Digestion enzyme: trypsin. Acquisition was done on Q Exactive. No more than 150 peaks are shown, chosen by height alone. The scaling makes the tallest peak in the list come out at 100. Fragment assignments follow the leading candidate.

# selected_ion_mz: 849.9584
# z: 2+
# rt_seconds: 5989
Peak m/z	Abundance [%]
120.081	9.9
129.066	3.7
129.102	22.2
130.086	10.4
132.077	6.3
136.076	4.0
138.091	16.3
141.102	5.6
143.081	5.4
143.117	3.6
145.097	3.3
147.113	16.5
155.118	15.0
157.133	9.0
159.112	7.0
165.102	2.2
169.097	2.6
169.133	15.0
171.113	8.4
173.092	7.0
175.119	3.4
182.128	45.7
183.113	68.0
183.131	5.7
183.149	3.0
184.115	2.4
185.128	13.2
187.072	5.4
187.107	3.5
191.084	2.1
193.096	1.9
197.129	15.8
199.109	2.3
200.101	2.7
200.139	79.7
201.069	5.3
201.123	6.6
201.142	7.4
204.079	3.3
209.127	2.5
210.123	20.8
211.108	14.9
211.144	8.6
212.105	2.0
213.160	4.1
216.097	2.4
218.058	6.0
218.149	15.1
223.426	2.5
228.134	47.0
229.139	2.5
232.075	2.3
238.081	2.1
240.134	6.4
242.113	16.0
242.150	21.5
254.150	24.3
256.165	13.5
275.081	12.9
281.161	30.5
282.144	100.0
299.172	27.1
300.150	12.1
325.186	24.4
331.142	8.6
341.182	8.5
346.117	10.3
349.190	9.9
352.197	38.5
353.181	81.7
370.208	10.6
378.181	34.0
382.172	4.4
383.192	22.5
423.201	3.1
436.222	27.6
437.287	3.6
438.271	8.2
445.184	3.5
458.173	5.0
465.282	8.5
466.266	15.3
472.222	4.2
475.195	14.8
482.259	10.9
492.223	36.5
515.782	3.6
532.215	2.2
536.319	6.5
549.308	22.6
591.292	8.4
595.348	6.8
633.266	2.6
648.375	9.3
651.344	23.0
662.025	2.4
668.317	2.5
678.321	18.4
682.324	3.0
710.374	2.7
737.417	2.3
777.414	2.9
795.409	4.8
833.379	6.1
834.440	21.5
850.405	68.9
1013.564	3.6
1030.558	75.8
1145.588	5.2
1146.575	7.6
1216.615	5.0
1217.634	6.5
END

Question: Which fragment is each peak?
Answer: y1-H2O = 129.102, y1-NH3 = 130.086, internal AA = 143.081, internal VA-CO = 143.117, y1 = 147.113, internal AL-CO = 157.133, internal PV-CO = 169.133, internal VA = 171.113, internal AL = 185.128, internal AD = 187.072, internal PV = 197.129, a2 = 200.139, y2-NH3 = 201.123, a2 isotope = 201.142, b2-H2O = 210.123, b2-NH3 = 211.108, internal VL = 213.160, y2 = 218.149, b2 = 228.134, b2 isotope = 229.139, internal VAA = 242.150, internal PVG = 254.150, internal AAL = 256.165, b3-H2O = 281.161, b3-NH3 = 282.144, b3 = 299.172, y3 = 349.190, b4-H2O = 352.197, b4-NH3 = 353.181, b4 = 370.208, internal ADPV = 383.192, y4 = 436.222, b5-H2O = 465.282, b5-NH3 = 466.266, internal PVGEV = 482.259, y10 2+ = 515.782, b6-H2O = 536.319, y5 = 549.308, internal PVGEVL = 595.348, y6 = 648.375, b7-H2O = 651.344, y7 = 777.414, y8 = 834.440, y10 = 1030.558, y11 = 1145.588, y12 = 1216.615

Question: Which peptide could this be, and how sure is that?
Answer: QVAALADPVGEVLSMAK
Estimated confidence: firm, 99%

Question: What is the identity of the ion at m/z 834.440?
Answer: Ion: y8. m/z: 834.440. Corresponds to the last 8 residues (GEVLSMAK), charge 1+.